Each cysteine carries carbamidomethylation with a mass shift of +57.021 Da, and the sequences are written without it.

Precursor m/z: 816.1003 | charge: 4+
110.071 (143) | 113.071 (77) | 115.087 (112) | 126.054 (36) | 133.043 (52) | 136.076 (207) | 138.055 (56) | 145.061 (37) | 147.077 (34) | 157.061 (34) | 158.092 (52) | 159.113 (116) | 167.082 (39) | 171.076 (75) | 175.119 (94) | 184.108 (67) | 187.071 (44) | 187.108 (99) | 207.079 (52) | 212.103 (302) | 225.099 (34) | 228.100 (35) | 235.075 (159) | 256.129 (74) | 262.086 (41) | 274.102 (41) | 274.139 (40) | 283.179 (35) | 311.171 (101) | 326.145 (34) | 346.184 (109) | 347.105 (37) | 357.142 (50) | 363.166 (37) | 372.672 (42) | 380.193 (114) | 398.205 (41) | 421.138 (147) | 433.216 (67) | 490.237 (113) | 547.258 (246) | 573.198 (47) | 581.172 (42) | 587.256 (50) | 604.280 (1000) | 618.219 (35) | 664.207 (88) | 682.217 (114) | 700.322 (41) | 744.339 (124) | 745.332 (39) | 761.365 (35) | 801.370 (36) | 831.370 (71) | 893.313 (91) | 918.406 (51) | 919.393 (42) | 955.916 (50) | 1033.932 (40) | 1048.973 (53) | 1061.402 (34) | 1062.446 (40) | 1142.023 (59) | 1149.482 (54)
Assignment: M(ox)SGECTPN(deam)VSVSVSTSHTSMSGSSSRGGGSGGGR
Probability: 0.50
Close rivals: M(ox)SGECTPNVSVSVSTSHTSMSGSSSRGGGSGGGR via the M+1 peak (prob. 0.35)
Species: Mus musculus; Measured neutral mass: 3260.372 Da
Annotated peaks for the first candidate:
y1 175.119
y4 346.184
y5 433.216
y6 490.237
y7 547.258
y8 604.280
b2 235.075
b4 421.138
b5 581.172
b6 682.217
y1-NH3 158.092
y8-NH3 587.256
b2-CH4SO 171.076
b3-CH4SO 228.100
b4-CH4SO 357.142
b6-CH4SO 618.219
b6-H2O 664.207
a2 207.079
SG internal 145.061
VS-CO internal 159.113
GE internal 187.071
VS internal 187.108
SH internal 225.099
SVS-H2O internal 256.129
CT internal 262.086
SGE internal 274.102
SVS internal 274.139
TSH internal 326.145
GEC internal 347.105
immonium H 110.071
immonium C(cam) 133.043

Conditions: This sample is of Mus musculus origin. Conditions of this sample: material: stomach. The protease here was trypsin. Instrument = LTQ Orbitrap Velos.